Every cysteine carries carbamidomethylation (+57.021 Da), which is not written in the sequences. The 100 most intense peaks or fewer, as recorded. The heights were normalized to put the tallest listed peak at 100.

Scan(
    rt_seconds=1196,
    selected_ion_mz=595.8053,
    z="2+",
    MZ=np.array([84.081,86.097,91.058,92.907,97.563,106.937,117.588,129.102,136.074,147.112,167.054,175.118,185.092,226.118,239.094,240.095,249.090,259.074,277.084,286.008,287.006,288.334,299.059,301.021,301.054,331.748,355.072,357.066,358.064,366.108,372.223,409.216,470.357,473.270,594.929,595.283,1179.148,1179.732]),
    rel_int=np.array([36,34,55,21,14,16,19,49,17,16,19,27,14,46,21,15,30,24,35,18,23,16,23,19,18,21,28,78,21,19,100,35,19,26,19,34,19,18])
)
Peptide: M(ox)ETQVLTPQK (fairly high)
Modifications: oxidation on M1
Elemental formula: C50H87N13O18S
Error: -4.4 ppm
Bonds covered: 4 of 9
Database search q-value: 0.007
Protein match: DUF262 domain-containing protein (NITMOv2_3340, A0A0K2GFJ8)
Species: Nitrospira moscoviensis
Neutral mass: 1189.596 Da
Order not shown by the fragments: M1-E2, T3-L6, P8-Q9
Peak annotations: 84.081 [imm(K-NH3)]; 86.097 [imm(L/I)]; 129.102 [y1-H2O]; 147.112 [y1]; 249.090 [a2]; 259.074 [b2-H2O]; 277.084 [b2]; 372.223 [y3]; 473.270 [y4]

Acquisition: Sample origin: Nitrospira moscoviensis. The sample: run type: fraction series; strain: M-1; genome: NZ_CP011801.1; material: cells; medium: NOB mineral salts medium with nitrite; setting: membrane bioreactor, steady state; extract: soluble protein fraction, high pH reversed-phase fractionated; fraction: high pH fraction 3. Proteins were proteolysed with trypsin. Acquired on Q Exactive.